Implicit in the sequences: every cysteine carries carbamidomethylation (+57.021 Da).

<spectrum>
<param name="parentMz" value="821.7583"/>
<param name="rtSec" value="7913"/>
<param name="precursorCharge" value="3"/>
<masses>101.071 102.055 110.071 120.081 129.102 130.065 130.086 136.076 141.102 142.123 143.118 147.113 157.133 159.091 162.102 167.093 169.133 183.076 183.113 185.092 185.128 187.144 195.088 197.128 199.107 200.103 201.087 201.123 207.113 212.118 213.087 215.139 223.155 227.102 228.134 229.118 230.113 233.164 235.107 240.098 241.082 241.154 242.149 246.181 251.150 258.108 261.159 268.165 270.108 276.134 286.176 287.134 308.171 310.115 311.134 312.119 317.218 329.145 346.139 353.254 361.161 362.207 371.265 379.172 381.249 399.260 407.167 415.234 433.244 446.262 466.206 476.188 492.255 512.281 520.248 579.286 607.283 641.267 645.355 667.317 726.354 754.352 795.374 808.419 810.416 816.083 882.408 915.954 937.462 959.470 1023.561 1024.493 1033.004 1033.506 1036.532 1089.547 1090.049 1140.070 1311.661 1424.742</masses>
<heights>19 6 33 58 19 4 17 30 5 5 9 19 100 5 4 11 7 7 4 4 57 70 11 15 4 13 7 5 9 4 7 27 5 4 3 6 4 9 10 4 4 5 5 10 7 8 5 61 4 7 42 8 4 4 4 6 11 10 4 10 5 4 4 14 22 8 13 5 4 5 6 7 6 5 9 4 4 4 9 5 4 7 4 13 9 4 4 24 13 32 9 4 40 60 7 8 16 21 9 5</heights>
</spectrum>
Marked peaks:
y1 +K 147.113
y2 +V 246.181
y3 +A 317.218
y4 +E 446.262
y6 +AQ 645.355
y7 +Y 808.419
y8 +E 937.462
y9 +V 1036.532
y11 +FQ 1311.661
y12 +L 1424.742
y16++ 915.954
y17++ +S 959.470
y18++ +F 1033.004
y19++ +I 1089.547
y20++ +T 1140.070
b2 +AI 185.128
b3 +T 286.176
b4 +I 399.260
y1-H2O 129.102
y1-NH3 130.086
y18-NH3++ 1024.493
b3-H2O 268.165
b4-H2O 381.249
a2 157.133
a4 371.265
p-NH3+++ 816.083
int. GH-CO 167.093
int. EA-H2O 183.076
int. SP 185.092
int. IT-CO 187.144
int. GH 195.088
int. IT-H2O 197.128
int. AQ 200.103
int. EA 201.087
int. VE-CO 201.123
int. FS-CO 207.113
int. PD 213.087
int. IT 215.139
int. HL-CO 223.155
int. QV 228.134
int. VE 229.118
int. QE-CO 230.113
int. IF-CO 233.164
int. FS 235.107
int. QE-H2O 240.098
int. HL 251.150
int. QE 258.108
int. IF 261.159
int. PDG 270.108
int. FQ 276.134
int. GHL 308.171
int. DGH 310.115
int. AQE-H2O 311.134
int. AQE 329.145
int. TIF 362.207
int. PDGH 407.167
int. PDGHL 520.248
int. PDGHLF 667.317
Imm-Q 101.071
Imm-E 102.055
Imm-H 110.071
Imm-F 120.081
Imm-Y 136.076
y18++ isotope 1033.506
y19++ isotope 1090.049
Matches:
1. AITIFSPDGHLFQVEYAQEAVK [99%]
Mods: none; Chemical formula: C114H171N27O34; Precursor mass error: +2.0 ppm; Intensity explained: 85%; Bonds covered: 15 of 21; Protein: Proteasome subunit alpha type (bma-pas-4, A0A0I9NAI0); Location: 7-28; Species: Brugia malayi; Precursor neutral mass: 2462.253 Da; Order taken from the database: A1-I2, P7-H10, F12-Q13, A17-Q18

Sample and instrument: The sample under study is from Brugia malayi. Protease for the digest: trypsin. Data were collected with HCD fragmentation on Q Exactive.